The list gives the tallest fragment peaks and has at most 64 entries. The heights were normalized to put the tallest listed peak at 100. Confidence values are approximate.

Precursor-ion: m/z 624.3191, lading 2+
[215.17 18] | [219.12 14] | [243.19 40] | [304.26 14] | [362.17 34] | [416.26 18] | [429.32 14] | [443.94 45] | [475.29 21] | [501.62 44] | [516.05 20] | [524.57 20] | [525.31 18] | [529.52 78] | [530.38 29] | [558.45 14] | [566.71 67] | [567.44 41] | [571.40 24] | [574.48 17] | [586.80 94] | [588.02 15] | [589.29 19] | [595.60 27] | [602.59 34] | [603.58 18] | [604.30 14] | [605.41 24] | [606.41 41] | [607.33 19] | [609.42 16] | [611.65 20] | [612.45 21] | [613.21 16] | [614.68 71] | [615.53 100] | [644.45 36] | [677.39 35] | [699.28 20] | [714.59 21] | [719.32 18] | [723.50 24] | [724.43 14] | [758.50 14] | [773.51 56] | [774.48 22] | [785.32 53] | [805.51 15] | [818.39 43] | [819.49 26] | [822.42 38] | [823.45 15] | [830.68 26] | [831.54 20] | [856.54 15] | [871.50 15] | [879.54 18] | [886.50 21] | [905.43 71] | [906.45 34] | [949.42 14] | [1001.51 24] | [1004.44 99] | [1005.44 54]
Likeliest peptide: DMDLEDIRLK
Probability correct: 99%
Modifications: none
Formula: C52H90N14O19S
Matched intensity: 32%
Cleavages seen: 7 of 9
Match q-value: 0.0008
Precursor neutral mass: 1246.624 Da
Ions assigned: 219.12 a2 | 362.17 b3 | 416.26 y3 | 443.94 y7^2+ | 475.29 b4 | 501.62 y8^2+ | 529.52 y4 | 530.38 y4 M+1 | 566.71 y9^2+ | 604.30 b5 | 615.53 parent-H2O^2+ | 644.45 y5 | 719.32 b6 | 773.51 y6 | 774.48 y6 M+1 | 886.50 y7 | 1001.51 y8

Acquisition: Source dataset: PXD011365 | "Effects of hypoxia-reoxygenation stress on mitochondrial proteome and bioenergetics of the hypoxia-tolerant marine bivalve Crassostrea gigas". Sample organism: Magallana gigas. The sample: material: gill mitochondria; extract: phosphoprotein-enriched mitochondrial proteins. Protease used: trypsin. Fragment tolerance: 0.5 m/z.